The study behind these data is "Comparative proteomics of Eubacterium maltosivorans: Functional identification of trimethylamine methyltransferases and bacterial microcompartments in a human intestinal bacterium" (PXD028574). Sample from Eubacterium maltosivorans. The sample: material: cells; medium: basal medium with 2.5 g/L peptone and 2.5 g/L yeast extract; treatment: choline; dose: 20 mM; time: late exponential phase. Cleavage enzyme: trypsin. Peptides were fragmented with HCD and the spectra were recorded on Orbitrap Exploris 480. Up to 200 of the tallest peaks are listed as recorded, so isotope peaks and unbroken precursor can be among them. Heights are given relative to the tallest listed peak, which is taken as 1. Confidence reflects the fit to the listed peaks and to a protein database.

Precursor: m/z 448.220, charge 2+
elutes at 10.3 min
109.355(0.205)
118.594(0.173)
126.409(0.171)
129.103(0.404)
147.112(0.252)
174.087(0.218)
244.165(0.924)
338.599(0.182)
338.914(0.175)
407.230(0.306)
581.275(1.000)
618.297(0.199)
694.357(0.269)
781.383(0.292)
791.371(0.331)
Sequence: NSIC[Propionamide]YPK
Probability: 90%
PTMs: propionamide on C4
Chemical formula: C39H62N10O12S
Calculated mass: 894.4269 Da
Matched intensity: 72%
Protein: Transketolase (CPZ25_010840, A0A4P9CAR2)
Protein positions: 91-97
Peak assignments: 129.103 -> y1-H2O; 147.112 -> y1; 174.087 -> a2; 244.165 -> y2; 407.230 -> y3; 581.275 -> y4; 694.357 -> y5; 781.383 -> y6